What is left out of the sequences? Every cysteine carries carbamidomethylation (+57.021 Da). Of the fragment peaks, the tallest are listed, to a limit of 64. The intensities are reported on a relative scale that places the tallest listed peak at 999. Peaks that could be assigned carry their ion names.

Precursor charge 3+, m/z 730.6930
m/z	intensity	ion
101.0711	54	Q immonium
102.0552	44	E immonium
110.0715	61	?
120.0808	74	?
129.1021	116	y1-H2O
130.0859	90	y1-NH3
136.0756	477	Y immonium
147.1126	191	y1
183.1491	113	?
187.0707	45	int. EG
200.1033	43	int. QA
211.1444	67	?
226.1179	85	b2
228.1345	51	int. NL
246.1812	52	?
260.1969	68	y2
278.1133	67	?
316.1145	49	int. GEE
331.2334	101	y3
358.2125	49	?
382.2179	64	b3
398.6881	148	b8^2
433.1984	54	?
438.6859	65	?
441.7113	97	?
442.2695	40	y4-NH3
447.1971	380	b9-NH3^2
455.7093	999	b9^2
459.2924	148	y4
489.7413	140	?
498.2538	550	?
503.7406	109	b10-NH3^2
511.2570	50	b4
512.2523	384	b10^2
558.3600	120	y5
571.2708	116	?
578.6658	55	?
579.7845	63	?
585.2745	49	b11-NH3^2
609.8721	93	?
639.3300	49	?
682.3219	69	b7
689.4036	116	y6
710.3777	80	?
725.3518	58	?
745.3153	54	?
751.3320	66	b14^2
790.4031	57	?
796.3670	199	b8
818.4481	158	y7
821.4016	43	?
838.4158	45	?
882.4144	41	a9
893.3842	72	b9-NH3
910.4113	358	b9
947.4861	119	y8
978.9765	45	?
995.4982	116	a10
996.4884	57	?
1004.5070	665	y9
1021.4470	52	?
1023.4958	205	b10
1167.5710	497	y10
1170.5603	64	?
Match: PQREGGGNNLYGEEMVQALK (confident)
Chemical formula: C92H148N28O32S
Theoretical neutral mass: 2189.0535 Da
Mass error: +1.7 ppm
Cleavages seen: 16 of 19
Taxon: Homo sapiens

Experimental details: The biological source of the sample is Homo sapiens. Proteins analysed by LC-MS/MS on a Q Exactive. Sample details: method: Q Exactive, LC-MS/MS. Proteolysis: trypsin. Ion dissociation was performed by HCD.